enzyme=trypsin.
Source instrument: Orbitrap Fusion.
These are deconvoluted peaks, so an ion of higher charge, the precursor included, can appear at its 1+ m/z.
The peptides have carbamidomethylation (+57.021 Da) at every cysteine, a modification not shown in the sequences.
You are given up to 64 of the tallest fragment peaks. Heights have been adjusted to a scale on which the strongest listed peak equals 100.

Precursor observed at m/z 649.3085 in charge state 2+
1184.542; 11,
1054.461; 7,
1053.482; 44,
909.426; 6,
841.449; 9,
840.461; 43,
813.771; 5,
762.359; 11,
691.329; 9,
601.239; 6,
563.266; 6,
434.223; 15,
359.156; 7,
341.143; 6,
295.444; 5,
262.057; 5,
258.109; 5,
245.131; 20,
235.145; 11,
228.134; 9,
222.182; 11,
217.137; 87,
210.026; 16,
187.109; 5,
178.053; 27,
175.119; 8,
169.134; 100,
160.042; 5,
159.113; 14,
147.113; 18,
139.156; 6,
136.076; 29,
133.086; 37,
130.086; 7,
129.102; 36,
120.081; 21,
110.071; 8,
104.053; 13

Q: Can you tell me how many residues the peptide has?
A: 12 residues long.

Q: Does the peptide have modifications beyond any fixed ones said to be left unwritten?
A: No modification to report.

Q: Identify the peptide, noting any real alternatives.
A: LMGSFAQETADK (high)

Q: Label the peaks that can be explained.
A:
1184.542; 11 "?",
1054.461; 7 "?",
1053.482; 44 "y10",
909.426; 6 "y8",
841.449; 9 "?",
840.461; 43 "?",
813.771; 5 "?",
762.359; 11 "y7",
691.329; 9 "y6",
601.239; 6 "?",
563.266; 6 "y5",
434.223; 15 "y4",
359.156; 7 "internal QET",
341.143; 6 "internal QET-H2O",
295.444; 5 "?",
262.057; 5 "?",
258.109; 5 "?",
245.131; 20 "b2",
235.145; 11 "?",
228.134; 9 "?",
222.182; 11 "?",
217.137; 87 "a2",
210.026; 16 "?",
187.109; 5 "?",
178.053; 27 "?",
175.119; 8 "?",
169.134; 100 "?",
160.042; 5 "?",
159.113; 14 "?",
147.113; 18 "y1",
139.156; 6 "?",
136.076; 29 "?",
133.086; 37 "?",
130.086; 7 "y1-NH3",
129.102; 36 "y1-H2O",
120.081; 21 "immonium F",
110.071; 8 "?",
104.053; 13 "immonium M"

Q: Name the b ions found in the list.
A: b2.

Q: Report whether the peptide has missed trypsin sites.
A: Zero.

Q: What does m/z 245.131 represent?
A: The ion b2 gives the peak at m/z 245.131; it corresponds to the first 2 residues (LM), charge 1+.